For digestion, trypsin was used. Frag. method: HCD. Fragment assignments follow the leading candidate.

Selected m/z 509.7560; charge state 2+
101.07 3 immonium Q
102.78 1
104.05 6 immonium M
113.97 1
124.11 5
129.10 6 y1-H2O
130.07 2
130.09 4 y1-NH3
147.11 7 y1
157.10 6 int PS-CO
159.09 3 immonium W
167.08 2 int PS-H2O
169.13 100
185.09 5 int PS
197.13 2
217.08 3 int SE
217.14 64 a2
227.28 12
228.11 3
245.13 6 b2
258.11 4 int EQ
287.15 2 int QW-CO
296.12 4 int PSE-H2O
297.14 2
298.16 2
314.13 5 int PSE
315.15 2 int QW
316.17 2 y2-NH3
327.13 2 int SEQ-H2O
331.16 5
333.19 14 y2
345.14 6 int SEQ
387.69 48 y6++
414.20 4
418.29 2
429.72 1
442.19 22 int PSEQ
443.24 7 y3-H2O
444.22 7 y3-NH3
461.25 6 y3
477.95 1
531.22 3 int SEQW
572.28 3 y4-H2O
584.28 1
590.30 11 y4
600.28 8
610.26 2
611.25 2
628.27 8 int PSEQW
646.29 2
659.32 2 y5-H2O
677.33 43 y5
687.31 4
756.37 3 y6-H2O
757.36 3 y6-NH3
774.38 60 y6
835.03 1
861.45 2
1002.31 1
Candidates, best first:
#1 LMPSEQWK [firm]
Mods: none; Formula: C46H71N11O13S; Calculated mass: 1017.4954 Da; Error: +2.1 ppm; Share of listed intensity explained: 69%; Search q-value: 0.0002; Order not shown by the fragments: L1-M2